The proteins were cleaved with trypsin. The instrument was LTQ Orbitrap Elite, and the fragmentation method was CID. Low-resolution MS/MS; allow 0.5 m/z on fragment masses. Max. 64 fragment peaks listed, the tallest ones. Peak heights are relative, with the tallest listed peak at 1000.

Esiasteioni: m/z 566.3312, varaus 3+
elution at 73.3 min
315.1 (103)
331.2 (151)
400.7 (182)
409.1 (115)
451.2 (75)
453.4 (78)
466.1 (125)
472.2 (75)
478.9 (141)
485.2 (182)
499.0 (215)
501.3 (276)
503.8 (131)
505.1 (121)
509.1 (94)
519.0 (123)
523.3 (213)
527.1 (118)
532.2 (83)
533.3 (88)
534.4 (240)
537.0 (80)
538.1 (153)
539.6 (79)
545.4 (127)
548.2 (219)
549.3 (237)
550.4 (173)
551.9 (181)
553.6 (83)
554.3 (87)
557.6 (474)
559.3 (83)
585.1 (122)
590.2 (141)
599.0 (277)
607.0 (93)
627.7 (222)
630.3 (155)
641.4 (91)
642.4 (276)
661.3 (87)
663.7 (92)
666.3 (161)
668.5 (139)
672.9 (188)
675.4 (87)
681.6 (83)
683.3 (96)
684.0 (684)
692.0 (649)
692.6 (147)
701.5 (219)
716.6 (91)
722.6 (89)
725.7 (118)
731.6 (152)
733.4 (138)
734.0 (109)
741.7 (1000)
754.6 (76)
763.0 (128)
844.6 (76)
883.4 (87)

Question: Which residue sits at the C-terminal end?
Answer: Residue: arginine (R).

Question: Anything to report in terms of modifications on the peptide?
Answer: The answer is no.

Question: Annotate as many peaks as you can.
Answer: b3 at 315.1; y3 at 331.2; y9++ at 472.2; b5 at 485.2; b9++ at 499.0; y5 at 501.3; b10++ at 534.4; b11++ at 599.0; y11++ at 607.0; y6 at 630.3; y12++ at 642.4; b13++ at 684.0; y13++ at 692.0; y7 at 701.5; b14++ at 733.4; y14++ at 741.7; b8 at 883.4

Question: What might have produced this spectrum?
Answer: NTVVALREIAEGLVGR (99%)

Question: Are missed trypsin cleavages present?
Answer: Total missed: 1 (after R7).

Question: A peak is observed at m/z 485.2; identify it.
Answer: The peak at m/z 485.2 is assigned to b5, which represents the first 5 residues (NTVVA), charge 1+.

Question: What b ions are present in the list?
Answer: b3, b5, b8, b9, b10, b11, b13 and b14.